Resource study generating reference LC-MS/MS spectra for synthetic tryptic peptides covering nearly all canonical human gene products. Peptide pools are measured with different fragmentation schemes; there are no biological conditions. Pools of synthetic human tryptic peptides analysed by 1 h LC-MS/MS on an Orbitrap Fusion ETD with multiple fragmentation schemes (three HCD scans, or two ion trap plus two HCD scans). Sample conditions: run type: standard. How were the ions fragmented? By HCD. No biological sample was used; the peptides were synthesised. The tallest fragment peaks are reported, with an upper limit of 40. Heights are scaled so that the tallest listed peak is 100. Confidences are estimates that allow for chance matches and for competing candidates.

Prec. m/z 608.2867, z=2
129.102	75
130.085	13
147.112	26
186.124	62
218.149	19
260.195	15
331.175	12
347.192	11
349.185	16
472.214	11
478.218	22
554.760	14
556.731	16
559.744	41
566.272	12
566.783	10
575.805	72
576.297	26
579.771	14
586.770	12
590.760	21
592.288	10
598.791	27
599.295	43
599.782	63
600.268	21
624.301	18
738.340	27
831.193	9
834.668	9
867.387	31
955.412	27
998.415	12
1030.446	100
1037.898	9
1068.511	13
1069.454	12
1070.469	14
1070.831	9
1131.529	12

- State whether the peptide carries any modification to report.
  The answer is no.

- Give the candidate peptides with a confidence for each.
  GKYENYNEAK
Confidence: firm, 99%

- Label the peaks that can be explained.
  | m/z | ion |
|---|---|
| 1030.446 | y(8) |
| 129.102 | y(1)-H2O |
| 599.782 | parent-NH3++ |
| 186.124 | b(2) |
| 867.387 | y(7) |
| 738.340 | y(6) |
| 147.112 | y(1) |
| 218.149 | y(2) |
| 624.301 | y(5) |
| 349.185 | b(3) |
| 579.771 | y(9)++ |
| 130.085 | y(1)-NH3 |
| 331.175 | b(3)-H2O |
| 998.415 | b(8) |
| 1069.454 | b(9) |
| 347.192 | y(3) |

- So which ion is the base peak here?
  The m/z 1030.446 peak is y(8), meaning the last 8 residues (YENYNEAK), charge 1+.